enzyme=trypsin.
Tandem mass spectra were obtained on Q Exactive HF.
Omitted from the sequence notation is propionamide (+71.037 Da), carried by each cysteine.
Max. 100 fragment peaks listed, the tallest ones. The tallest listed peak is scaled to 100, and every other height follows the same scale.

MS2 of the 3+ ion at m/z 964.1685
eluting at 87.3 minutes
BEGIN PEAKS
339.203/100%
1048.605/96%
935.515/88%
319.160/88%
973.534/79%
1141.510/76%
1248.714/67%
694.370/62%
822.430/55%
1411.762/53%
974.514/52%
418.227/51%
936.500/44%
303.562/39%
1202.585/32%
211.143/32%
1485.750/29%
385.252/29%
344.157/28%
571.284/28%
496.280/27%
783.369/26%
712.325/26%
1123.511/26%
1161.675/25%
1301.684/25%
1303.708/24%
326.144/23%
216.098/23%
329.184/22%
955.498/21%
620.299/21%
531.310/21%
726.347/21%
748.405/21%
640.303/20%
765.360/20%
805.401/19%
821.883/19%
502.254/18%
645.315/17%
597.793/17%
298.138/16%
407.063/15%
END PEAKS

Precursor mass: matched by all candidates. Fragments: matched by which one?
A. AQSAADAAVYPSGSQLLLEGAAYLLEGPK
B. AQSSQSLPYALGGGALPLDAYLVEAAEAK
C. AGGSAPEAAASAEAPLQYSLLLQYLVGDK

(C)

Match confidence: 99%
Explained peaks:
211.143 int. PL
216.098 int. GSA
298.138 int. APE
319.160 y3
326.144 b5-18
339.203 int. PLQ
344.157 b5
418.227 y4
531.310 y5
694.370 y6
712.325 b9
765.360 b10-18
783.369 b10
805.401 y7-17
822.430 y7
935.515 y8
1048.605 y9
1123.511 b14-18
1141.510 b14
1161.675 y10
1248.714 y11
1411.762 y12